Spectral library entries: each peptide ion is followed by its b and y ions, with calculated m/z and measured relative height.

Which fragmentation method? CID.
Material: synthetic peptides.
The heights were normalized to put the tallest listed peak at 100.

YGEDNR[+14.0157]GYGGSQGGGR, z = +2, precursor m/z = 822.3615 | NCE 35
[
> 346.183 1 [y4]
> 465.162 2 [b4]
> 474.242 2 [y5]
> 533.263 1 [y11++]
> 561.274 2 [y6]
> 590.284 100 [y12++]
> 618.295 3 [y7]
> 647.798 12 [y13++]
> 675.317 11 [y8]
> 740.830 2 [y15++]
> 749.321 4 [b6]
> 806.343 3 [b7]
> 838.380 5 [y9]
> 895.402 23 [y10]
> 969.406 3 [b8]
> 1026.427 3 [b9]
> 1083.449 1 [b10]
> 1170.481 1 [b11]
> 1298.540 3 [b12]
> 1355.561 1 [b13]
> 1469.604 2 [b15]
]

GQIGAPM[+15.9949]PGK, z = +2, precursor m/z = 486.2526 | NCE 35
[
> 147.113 2 [y1]
> 186.087 44 [b2]
> 299.171 35 [b3]
> 301.187 33 [y3]
> 356.193 7 [b4]
> 393.713 22 [y8++]
> 427.230 28 [b5]
> 448.222 1 [y4]
> 457.742 4 [y9++]
> 545.275 50 [y5]
> 616.312 11 [y6]
> 671.318 35 [b7]
> 673.334 100 [y7]
> 768.371 1 [b8]
> 786.418 58 [y8]
> 825.392 3 [b9]
]

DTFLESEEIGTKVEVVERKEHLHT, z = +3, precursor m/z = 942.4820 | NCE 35
[
> 364.150 6 [b3]
> 370.208 3 [y3]
> 460.757 3 [y7++]
> 477.234 4 [b4]
> 507.267 3 [y4]
> 525.278 1 [y8++]
> 606.277 6 [b5]
> 624.346 4 [y10++]
> 636.310 3 [y5]
> 675.825 1 [b12++]
> 688.868 2 [y11++]
> 693.309 3 [b6]
> 725.359 2 [b13++]
> 738.402 5 [y12++]
> 764.405 5 [y6]
> 789.880 2 [b14++]
> 802.449 7 [y13++]
> 822.352 11 [b7]
> 839.415 3 [b15++]
> 852.973 10 [y14++]
> 881.484 51 [y15++]
> 888.949 5 [b16++]
> 920.506 20 [y7]
> 951.394 3 [b8]
> 1002.547 28 [y17++]
> 1031.521 6 [b18++]
> 1049.549 3 [y8]
> 1064.478 5 [b9]
> 1067.069 11 [y18++]
> 1095.568 7 [b19++]
> 1110.585 100 [y19++]
> 1121.500 3 [b10]
> 1148.617 3 [y9]
> 1160.089 9 [b20++]
> 1175.106 73 [y20++]
> 1222.547 8 [b11]
> 1228.619 11 [b21++]
> 1231.648 32 [y21++]
> 1247.686 2 [y10]
> 1285.161 29 [b22++]
> 1305.182 12 [y22++]
> 1376.728 1 [y11]
> 1578.753 1 [b14]
> 1905.933 1 [b17]
]

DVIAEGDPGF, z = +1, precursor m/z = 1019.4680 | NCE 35
[
> 320.160 15 [y3]
> 328.187 6 [b3]
> 399.224 15 [b4]
> 435.187 6 [y4]
> 492.209 6 [y5]
> 528.266 29 [b5]
> 585.288 9 [b6]
> 621.251 15 [y6]
> 692.289 32 [y7]
> 700.315 100 [b7]
> 797.368 2 [b8]
> 805.373 11 [y8]
> 854.389 30 [b9]
> 904.441 4 [y9]
]

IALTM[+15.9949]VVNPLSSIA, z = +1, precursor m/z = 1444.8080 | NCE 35
[
> 546.296 5 [b5]
> 587.340 5 [y6]
> 645.364 8 [b6]
> 701.383 15 [y7]
> 744.432 25 [b7]
> 800.451 5 [y8]
> 858.475 98 [b8]
> 899.520 2 [y9]
> 955.528 22 [b9]
> 1046.555 2 [y10]
> 1068.612 73 [b10]
> 1147.603 20 [y11]
> 1155.644 73 [b11]
> 1242.676 40 [b12]
> 1260.687 15 [y12]
> 1355.760 100 [b13]
]

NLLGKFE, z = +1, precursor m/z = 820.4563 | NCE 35
[
> 295.129 6 [y2]
> 341.218 40 [b3]
> 398.240 17 [b4]
> 423.224 15 [y3]
> 480.245 34 [y4]
> 526.335 30 [b5]
> 593.329 31 [y5]
> 673.403 100 [b6]
> 706.413 6 [y6]
]

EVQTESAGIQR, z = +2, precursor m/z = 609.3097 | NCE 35
[
> 175.119 2 [y1]
> 229.118 2 [b2]
> 303.178 42 [y2]
> 357.177 7 [b3]
> 416.262 11 [y3]
> 458.225 4 [b4]
> 473.283 83 [y4]
> 495.254 38 [y9++]
> 544.320 35 [y5]
> 587.267 20 [b5]
> 631.352 100 [y6]
> 674.299 7 [b6]
> 745.336 12 [b7]
> 760.395 24 [y7]
> 802.358 4 [b8]
> 861.442 37 [y8]
> 915.442 15 [b9]
> 989.501 8 [y9]
> 1043.500 4 [b10]
]

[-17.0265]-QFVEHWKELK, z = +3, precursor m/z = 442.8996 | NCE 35
[
> 147.113 4 [y1]
> 195.123 2 [y3++]
> 259.108 7 [b2]
> 260.197 33 [y2]
> 352.211 14 [y5++]
> 358.176 12 [b3]
> 389.239 5 [y3]
> 405.682 7 [b6++]
> 420.740 48 [y6++]
> 469.730 1 [b7++]
> 485.261 39 [y7++]
> 487.219 2 [b4]
> 517.334 9 [y4]
> 534.795 100 [y8++]
> 590.793 14 [b9++]
> 608.330 2 [y9++]
> 624.278 8 [b5]
> 703.414 9 [y5]
> 810.357 4 [b6]
> 840.473 1 [y6]
> 938.452 3 [b7]
]

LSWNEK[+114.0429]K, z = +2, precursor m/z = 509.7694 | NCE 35
[
> 147.113 1 [y1]
> 201.123 18 [b2]
> 387.203 5 [b3]
> 389.251 34 [y2]
> 409.711 100 [y5++]
> 453.227 55 [y6++]
> 501.246 54 [b4]
> 518.293 12 [y3]
> 630.288 9 [b5]
> 632.336 52 [y4]
> 818.416 60 [y5]
> 872.426 11 [b6]
> 905.448 24 [y6]
]

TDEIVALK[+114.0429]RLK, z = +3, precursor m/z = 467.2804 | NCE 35
[
> 147.113 1 [y1]
> 217.082 21 [b2]
> 346.124 7 [b3]
> 386.264 3 [y5++]
> 416.298 1 [y3]
> 421.782 15 [y6++]
> 459.209 5 [b4]
> 471.316 4 [y7++]
> 527.858 24 [y8++]
> 592.380 100 [y9++]
> 627.364 2 [b10++]
> 649.893 30 [y10++]
> 658.436 1 [y4]
> 771.520 1 [y5]
]

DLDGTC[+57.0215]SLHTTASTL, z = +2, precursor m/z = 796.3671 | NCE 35
[
> 233.150 3 [y2]
> 320.182 9 [y3]
> 344.145 5 [b3]
> 391.219 3 [y4]
> 401.167 2 [b4]
> 465.748 3 [y9++]
> 500.214 5 [b9++]
> 502.214 7 [b5]
> 545.763 3 [y10++]
> 550.737 7 [b10++]
> 593.314 3 [y6]
> 601.261 7 [b11++]
> 624.798 10 [y12++]
> 636.780 21 [b12++]
> 662.245 9 [b6]
> 680.296 24 [b13++]
> 682.312 24 [y13++]
> 730.373 100 [y7]
> 738.854 52 [y14++]
> 749.277 7 [b7]
> 843.457 7 [y8]
> 862.361 9 [b8]
> 930.489 14 [y9]
> 999.420 7 [b9]
> 1090.520 16 [y10]
> 1100.468 3 [b10]
> 1191.567 3 [y11]
> 1201.515 21 [b11]
> 1248.589 10 [y12]
> 1272.552 47 [b12]
> 1359.584 29 [b13]
> 1363.616 3 [y13]
]

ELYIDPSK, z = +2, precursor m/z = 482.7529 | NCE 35
[
> 243.134 3 [b2]
> 331.198 17 [y3]
> 361.690 17 [y6++]
> 406.197 1 [b3]
> 446.225 100 [y4]
> 559.309 14 [y5]
> 634.308 2 [b5]
> 722.372 13 [y6]
]

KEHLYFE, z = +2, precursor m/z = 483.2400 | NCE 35
[
> 148.060 17 [y1]
> 254.648 3 [b4++]
> 258.145 5 [b2]
> 295.129 100 [y2]
> 336.179 7 [b5++]
> 395.204 55 [b3]
> 409.713 95 [b6++]
> 419.193 7 [y6++]
> 458.192 24 [y3]
> 508.288 44 [b4]
> 571.276 12 [y4]
> 671.351 90 [b5]
> 708.335 11 [y5]
> 818.420 48 [b6]
> 837.378 8 [y6]
]

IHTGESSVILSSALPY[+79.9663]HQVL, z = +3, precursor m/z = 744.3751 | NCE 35
[
> 359.229 1 [y3]
> 418.689 12 [y6++]
> 462.743 2 [b9++]
> 475.231 19 [y7++]
> 510.749 2 [y8++]
> 519.285 5 [b10++]
> 554.265 4 [y9++]
> 562.801 4 [b11++]
> 597.781 8 [y10++]
> 606.317 5 [b12++]
> 625.294 4 [b6]
> 641.836 49 [b13++]
> 654.323 3 [y11++]
> 698.378 57 [b14++]
> 710.865 3 [y12++]
> 712.326 5 [b7]
> 811.394 3 [b8]
> 836.370 100 [y6]
> 868.419 1 [b16++]
> 924.479 4 [b9]
> 936.948 2 [b17++]
> 940.464 2 [y17++]
> 949.454 29 [y7]
> 1000.977 19 [b18++]
> 1020.491 5 [y8]
> 1037.563 2 [b10]
> 1050.512 15 [b19++]
> 1107.523 2 [y9]
> 1124.595 2 [b11]
> 1194.555 2 [y10]
> 1282.664 6 [b13]
> 1395.748 4 [b14]
]